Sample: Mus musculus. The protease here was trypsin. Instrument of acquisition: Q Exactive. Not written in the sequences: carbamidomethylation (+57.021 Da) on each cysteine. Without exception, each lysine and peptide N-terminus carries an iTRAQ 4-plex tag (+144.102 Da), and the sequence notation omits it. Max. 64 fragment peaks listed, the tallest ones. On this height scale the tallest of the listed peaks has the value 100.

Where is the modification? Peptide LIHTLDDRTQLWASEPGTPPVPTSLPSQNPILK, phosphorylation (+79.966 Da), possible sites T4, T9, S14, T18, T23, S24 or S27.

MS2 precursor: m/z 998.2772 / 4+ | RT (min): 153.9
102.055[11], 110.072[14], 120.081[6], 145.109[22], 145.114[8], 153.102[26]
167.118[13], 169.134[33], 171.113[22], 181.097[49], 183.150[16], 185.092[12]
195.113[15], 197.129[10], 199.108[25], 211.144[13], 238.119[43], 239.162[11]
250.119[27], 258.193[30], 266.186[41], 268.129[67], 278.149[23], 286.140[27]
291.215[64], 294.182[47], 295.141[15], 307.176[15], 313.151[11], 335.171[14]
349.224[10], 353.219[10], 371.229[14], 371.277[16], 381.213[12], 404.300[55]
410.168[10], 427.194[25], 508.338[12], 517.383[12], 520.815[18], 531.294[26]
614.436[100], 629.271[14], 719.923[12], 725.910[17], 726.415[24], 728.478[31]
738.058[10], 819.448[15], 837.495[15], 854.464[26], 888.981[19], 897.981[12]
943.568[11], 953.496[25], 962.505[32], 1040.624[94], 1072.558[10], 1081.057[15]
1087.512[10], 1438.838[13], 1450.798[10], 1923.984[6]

The residue carrying it is T18: LIHTLDDRTQLWASEPGT(+79.97)PPVPTSLPSQNPILK. The fragment evidence, b14++ at 897.981 and b15++ at 962.505, agrees with T18 but not with S14. A modification at T18 accounts for y12++ at 719.923 and y12 at 1438.838, whereas one at T23 does not. Checked against y12++ at 719.923 and y12 at 1438.838: T18 fits, no fit for S24.

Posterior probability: 0.95
Identified fragments: y4 at 614.436, y8 at 1040.624, PTS-H2O internal at 268.129, y1 at 291.215, y2 at 404.300, PT-H2O internal at 181.097, PPV internal at 294.182, PV-CO internal at 169.134, b15++ at 962.505, y5 at 728.478, b1 at 258.193, PTS internal at 286.140, b13++ at 854.464, PT internal at 199.108, PSQN internal at 427.194, b15-H2O++ at 953.496, b11++ iso1 at 726.415, intact tag at 145.109, PT-CO internal at 171.113, b14-H2O++ at 888.981, y8++ at 520.815, b11++ at 725.910, LP-CO internal at 183.150, b2 at 371.277, b18-H3PO4++ at 1081.057, PP internal at 195.113, PSQ-H2O internal at 295.141, b6 at 837.495, PGT(+79.97)PPV internal at 629.271, H immonium at 110.072, LP internal at 211.144, y12 at 1438.838, PP-CO internal at 167.118, y3 at 517.383, y12++ at 719.923, b3 at 508.338, b14++ at 897.981, PS internal at 185.092, PSQ internal at 313.151, E immonium at 102.055, y7 at 943.568, PV internal at 197.129